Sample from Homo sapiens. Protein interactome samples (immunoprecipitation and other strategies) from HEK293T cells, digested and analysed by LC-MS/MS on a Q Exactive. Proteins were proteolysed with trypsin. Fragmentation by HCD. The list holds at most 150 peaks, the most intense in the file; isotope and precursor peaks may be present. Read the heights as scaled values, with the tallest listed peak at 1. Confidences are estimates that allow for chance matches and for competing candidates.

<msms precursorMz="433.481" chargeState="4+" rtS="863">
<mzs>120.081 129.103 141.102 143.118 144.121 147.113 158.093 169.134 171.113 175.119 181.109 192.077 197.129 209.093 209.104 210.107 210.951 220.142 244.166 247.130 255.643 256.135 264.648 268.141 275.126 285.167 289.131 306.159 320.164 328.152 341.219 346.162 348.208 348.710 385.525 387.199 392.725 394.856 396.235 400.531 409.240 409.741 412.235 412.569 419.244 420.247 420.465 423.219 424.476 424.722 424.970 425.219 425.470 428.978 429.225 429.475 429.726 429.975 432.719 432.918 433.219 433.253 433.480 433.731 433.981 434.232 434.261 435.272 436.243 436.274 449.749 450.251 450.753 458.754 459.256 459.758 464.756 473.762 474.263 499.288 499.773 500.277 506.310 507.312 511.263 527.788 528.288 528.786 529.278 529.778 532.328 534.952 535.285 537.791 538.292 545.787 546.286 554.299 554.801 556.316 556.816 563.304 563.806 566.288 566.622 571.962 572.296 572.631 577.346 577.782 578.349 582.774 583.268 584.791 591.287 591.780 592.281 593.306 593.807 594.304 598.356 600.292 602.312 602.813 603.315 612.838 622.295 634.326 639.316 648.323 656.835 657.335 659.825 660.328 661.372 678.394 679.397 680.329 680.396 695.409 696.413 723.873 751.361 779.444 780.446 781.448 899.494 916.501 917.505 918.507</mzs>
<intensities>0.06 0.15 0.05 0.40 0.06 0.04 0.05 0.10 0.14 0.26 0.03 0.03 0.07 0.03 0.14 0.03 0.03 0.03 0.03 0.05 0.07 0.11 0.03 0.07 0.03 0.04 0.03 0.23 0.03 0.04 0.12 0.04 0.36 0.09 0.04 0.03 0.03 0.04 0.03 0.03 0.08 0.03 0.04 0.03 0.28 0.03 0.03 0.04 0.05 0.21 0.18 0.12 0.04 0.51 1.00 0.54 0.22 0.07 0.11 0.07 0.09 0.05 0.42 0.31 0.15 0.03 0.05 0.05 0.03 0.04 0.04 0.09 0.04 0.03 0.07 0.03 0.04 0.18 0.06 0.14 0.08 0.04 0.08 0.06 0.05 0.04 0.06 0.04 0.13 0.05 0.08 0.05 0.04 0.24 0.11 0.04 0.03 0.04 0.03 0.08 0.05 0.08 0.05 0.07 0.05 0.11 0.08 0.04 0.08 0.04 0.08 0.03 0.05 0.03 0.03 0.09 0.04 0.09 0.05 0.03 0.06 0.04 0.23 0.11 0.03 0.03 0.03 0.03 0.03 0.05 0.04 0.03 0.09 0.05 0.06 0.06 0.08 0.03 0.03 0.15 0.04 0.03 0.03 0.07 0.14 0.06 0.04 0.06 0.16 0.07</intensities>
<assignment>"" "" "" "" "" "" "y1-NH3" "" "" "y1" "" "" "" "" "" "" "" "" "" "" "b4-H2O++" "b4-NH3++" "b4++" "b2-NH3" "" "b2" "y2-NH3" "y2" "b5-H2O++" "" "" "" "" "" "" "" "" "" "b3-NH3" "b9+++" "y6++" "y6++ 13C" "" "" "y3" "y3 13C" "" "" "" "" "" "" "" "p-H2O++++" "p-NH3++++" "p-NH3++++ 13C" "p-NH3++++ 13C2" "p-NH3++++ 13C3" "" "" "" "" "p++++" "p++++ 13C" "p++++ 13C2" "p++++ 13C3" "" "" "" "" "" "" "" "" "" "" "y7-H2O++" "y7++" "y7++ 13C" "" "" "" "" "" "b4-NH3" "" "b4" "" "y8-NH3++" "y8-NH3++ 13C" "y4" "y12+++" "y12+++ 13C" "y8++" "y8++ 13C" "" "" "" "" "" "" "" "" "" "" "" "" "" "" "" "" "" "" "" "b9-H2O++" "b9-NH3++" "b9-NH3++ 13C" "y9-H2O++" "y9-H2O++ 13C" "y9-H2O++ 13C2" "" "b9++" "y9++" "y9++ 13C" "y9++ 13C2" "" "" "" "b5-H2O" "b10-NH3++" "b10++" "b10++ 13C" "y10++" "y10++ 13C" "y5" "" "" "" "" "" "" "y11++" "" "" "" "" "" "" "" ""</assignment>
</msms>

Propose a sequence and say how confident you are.
QRKDEQEREILMR, probability 99%

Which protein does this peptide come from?
Transcription initiation factor TFIID subunit 4 (TAF4, O00268), residues 956 to 968.

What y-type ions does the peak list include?
y1, y2, y3, y4, y5, y6, y7, y8, y9, y10, y11 and y12.

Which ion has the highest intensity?
Ion: p-NH3++++. m/z: 429.225. Corresponds to the whole peptide after loss of ammonia.